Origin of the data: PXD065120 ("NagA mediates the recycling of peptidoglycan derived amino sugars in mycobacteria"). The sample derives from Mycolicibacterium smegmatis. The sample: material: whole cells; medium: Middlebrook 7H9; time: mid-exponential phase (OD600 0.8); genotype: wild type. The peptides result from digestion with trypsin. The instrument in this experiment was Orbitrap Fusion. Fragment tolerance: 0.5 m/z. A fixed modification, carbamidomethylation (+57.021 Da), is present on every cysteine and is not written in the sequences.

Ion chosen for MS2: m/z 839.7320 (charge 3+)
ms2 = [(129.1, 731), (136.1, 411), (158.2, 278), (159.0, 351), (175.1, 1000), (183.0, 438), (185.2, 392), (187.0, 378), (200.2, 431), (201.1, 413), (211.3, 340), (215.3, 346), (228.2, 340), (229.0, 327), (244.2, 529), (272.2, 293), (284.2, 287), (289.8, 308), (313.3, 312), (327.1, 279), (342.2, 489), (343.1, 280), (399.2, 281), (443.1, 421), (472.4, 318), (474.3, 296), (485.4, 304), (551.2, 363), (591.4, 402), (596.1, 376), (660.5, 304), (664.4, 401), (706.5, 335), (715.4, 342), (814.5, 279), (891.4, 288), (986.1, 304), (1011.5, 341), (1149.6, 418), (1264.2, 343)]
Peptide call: NLNPEM[Oxidation]VEIEALEEADTEWLR
Reliability: 90%
Mass error: +0.0 ppm
Intensity explained: 25%
Cleavages seen: 5 of 20
Measured neutral mass: 2516.174 Da
Residues whose order the peaks leave open: N1-L2, P4-M6, V7-E18, W19-L20
Interpreted peaks: y1 175.1, y3 474.3, b2 228.2, b3 342.2, b6 715.4, y1-NH3 158.2, a2 200.2, b7 or b14 2+ 814.5, immonium W 159.0